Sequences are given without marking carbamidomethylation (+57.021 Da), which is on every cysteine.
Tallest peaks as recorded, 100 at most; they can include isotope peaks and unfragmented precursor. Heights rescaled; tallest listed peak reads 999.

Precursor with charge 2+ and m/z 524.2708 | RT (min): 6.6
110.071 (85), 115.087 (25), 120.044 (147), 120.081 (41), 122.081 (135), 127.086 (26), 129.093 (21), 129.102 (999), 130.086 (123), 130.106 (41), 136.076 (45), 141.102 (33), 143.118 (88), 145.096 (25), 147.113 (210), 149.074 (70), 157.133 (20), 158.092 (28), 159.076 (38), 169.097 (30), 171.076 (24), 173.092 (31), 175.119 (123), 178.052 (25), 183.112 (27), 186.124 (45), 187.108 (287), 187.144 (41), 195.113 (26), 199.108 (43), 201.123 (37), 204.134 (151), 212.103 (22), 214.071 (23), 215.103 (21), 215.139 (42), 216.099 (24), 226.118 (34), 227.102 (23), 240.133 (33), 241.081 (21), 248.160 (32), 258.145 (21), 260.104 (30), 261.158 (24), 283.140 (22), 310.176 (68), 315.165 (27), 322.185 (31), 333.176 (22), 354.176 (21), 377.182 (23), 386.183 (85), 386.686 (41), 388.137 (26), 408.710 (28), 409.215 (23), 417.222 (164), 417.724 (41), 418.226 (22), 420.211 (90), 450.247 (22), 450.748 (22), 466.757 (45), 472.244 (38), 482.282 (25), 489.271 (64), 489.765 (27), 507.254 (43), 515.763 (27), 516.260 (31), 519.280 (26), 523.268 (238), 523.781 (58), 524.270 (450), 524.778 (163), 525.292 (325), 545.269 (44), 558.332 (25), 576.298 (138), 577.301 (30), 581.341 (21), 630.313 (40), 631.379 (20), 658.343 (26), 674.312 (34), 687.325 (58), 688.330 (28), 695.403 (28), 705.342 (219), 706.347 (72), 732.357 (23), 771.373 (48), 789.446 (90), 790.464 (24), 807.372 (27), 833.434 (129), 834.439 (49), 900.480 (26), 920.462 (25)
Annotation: 129.102 is y1-18, 130.086 is y1-17, 130.106 is y1-18 isotope, 147.113 is y1, 186.124 is y2-18, 187.108 is a2, 204.134 is y2, 215.103 is b2, 315.165 is y3-18, 333.176 is y3, 408.710 is y8-17^2, 409.215 is y8-17^2 isotope, 417.222 is y8^2, 417.724 is y8^2 isotope, 418.226 is y8^2 2nd isotope, 420.211 is y4, 466.757 is y9^2, 472.244 is b4, 515.763 is precursor-17^2, 516.260 is precursor-17^2 isotope, 519.280 is y5, 524.270 is precursor^2, 576.298 is y6, 577.301 is y6 isotope, 687.325 is y7-18, 688.330 is y7-18 isotope, 705.342 is y7, 706.347 is y7 isotope, 833.434 is y8, 834.439 is y8 isotope
Suggested sequence: DVKEGVSEGK
How sure: 0.99
Elemental formula: C43H74N12O18
Calculated mass: 1046.5244 Da
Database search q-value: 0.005
Measured neutral mass: 1046.527 Da
Residues the ladder does not order: none

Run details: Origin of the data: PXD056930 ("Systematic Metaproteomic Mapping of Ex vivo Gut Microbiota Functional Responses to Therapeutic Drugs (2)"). Conditions of this sample: organism: human gut metagenome; material: feces (ex vivo cultured gut microbiota). Proteolysis: trypsin. Instrument: Orbitrap Exploris 480, HCD.